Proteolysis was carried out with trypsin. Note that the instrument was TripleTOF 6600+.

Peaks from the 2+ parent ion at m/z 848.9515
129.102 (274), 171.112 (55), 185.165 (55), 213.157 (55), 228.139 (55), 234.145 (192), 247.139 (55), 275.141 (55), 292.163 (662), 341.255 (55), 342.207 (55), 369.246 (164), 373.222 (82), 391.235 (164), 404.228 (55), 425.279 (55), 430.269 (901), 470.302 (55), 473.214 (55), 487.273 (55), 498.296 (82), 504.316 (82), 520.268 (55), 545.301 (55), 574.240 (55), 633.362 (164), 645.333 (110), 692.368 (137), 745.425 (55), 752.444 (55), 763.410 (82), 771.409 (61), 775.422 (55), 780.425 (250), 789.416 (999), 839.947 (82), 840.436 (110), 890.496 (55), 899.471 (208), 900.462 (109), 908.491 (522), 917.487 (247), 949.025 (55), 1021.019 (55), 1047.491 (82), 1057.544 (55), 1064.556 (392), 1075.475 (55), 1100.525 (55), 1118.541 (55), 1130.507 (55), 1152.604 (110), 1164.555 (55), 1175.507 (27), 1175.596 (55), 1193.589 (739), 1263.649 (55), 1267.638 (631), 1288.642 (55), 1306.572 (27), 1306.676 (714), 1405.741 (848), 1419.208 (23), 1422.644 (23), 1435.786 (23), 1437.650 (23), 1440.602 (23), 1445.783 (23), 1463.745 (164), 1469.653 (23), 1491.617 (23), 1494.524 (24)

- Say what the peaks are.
  234.145 y2, 430.269 y4, 545.301 y5, 692.368 y6, 789.416 y7, 917.487 y8, 1064.556 y9, 1193.589 y10, 1306.676 y11, 1405.741 y12, 292.163 b2, 391.235 b3, 504.316 b4, 633.362 b5, 780.425 b6, 908.491 b7, 1152.604 b9, 1267.638 b10, 1463.745 b12, 129.102 y1-H2O, 771.409 y7-H2O, 899.471 y8-H2O, 900.462 y8-NH3, 1175.596 y10-H2O, 1288.642 y11-H2O, 645.333 y11-NH3++, 275.141 b2-NH3, 373.222 b3-H2O, 763.410 b6-NH3, 839.947 p-H2O++, 840.436 p-NH3++, 341.255 int KVI, 470.302 int KVIE

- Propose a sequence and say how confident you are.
  YKVIEFQPFDPVSK [0.99]

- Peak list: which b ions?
  b2, b3, b4, b5, b6, b7, b9, b10 and b12.

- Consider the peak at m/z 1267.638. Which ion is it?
  The m/z 1267.638 peak is b10, meaning the first 10 residues (YKVIEFQPFD), charge 1+.